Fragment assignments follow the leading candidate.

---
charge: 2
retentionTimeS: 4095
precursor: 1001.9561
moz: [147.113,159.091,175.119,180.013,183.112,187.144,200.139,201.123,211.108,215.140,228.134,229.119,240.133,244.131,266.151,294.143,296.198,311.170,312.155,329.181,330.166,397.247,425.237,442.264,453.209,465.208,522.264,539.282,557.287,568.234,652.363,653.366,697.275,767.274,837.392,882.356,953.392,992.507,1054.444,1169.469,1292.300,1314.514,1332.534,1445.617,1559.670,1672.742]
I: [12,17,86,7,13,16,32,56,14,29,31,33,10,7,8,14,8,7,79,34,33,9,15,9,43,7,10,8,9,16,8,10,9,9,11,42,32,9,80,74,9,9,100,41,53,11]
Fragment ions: 175.119: y1, 187.144: internal-TL-CO, 200.139: internal-LN-CO, 201.123: a2, 211.108: b2-H2O, 215.140: internal-TL, 228.134: internal-LN, 229.119: b2, 311.170: internal-TLN-H2O, 312.155: b3-H2O, 329.181: internal-TLN, 330.166: b3, 425.237: b4-H2O, 442.264: internal-TLNL, 453.209: y3, 539.282: b5-H2O, 557.287: b5, 568.234: y4, 652.363: b6-H2O, 653.366: b6-H2O isotope, 697.275: y5, 882.356: y7, 953.392: y8, 1054.444: y9, 1169.469: y10, 1314.514: y11-H2O, 1332.534: y11, 1445.617: y12, 1559.670: y13, 1672.742: y14
Possible identities: {"EVTLNLYDTAGQEDYDR picked at isotope +1": "90%"}
Chemical formula: C85H128N22O34; Calculated mass: 2000.8963 Da; Intensity explained: 86%; Cleavages seen: 13 of 16; Order not fixed by the main ion series: E1-V2, G11-Q12, Y15-D16

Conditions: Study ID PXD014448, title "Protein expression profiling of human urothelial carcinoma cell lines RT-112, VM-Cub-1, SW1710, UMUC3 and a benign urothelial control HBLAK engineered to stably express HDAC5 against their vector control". In terms of species, the sample is from Homo sapiens. Conditions of this sample: strain: VM-CUB-1; material: cultured cells; genotype: empty vector control; health: urothelial carcinoma; medium: DMEM GlutaMAX with 10% fetal calf serum. Proteins were proteolysed with trypsin. These are HCD spectra acquired on Q Exactive.